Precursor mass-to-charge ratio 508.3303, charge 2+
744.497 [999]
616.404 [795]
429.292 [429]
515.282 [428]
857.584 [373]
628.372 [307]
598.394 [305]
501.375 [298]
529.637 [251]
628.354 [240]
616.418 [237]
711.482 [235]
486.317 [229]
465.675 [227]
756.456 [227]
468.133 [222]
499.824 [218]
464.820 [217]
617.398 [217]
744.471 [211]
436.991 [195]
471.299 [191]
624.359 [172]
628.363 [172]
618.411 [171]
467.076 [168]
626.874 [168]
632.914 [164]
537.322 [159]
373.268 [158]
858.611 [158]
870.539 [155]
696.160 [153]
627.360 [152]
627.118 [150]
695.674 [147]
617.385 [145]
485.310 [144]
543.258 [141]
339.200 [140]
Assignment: SALKDLKIK [0.99]
Modified residues: none; Theoretical neutral mass: 1014.6437 Da; Bond coverage: 7 of 8; Protein: Actin-related protein 2/3 complex subunit 1B (Arpc1b, Q9WV32); Measured neutral mass: 1014.646 Da
Peaks accounted for: y7²⁺ at 429.292, y8²⁺ at 464.820, int(KDLK) at 485.310, p-NH3²⁺ at 499.824, y4 at 501.375, b5 at 515.282, y5-H2O at 598.394, y5 at 616.404, b6 at 628.363, y6 at 744.497, b7 at 756.456, y7 at 857.584

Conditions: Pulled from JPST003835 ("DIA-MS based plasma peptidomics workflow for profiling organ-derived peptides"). Sample: Mus musculus. Experimental condition: material: liver; extract: endogenous peptide extract. A protease was not used on the sample before the peptides were measured. The data come from timsTOF HT.